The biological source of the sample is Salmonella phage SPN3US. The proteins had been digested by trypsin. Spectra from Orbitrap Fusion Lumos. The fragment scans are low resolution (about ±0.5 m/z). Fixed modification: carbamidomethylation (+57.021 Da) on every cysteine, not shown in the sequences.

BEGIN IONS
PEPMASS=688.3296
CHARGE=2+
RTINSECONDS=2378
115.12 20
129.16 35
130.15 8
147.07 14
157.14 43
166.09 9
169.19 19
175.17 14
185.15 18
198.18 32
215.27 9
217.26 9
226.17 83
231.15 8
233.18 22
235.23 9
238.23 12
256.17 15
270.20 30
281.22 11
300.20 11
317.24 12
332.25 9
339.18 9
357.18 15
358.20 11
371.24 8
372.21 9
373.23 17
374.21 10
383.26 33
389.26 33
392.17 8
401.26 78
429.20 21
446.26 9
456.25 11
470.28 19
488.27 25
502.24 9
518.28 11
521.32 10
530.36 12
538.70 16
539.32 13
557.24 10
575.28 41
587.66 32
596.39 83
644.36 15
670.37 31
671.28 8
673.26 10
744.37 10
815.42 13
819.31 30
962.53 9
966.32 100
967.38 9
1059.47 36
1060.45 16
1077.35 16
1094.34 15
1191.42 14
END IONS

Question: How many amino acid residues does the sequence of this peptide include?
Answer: The peptide is 13 residues long.

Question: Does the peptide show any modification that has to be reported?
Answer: Modifications to report: none.

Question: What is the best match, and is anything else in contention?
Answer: ALPQFEDGEGGQK
Match probability: 0.99

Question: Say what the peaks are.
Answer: 966.32 -> y9, 596.39 -> y11++, 157.14 -> a2, 575.28 -> y6, 129.16 -> y1-H2O, 389.26 -> y4, 819.31 -> y8, 185.15 -> b2, 1094.34 -> y10, 147.07 -> y1, 1191.42 -> y11, 539.32 -> b5-H2O, 518.28 -> y5, 673.26 -> y7-NH3, 557.24 -> b5 or y6-H2O, 332.25 -> y3, 967.38 -> y9 13C, 372.21 -> y4-NH3, 392.17 -> b4-H2O, 371.24 -> y4-H2O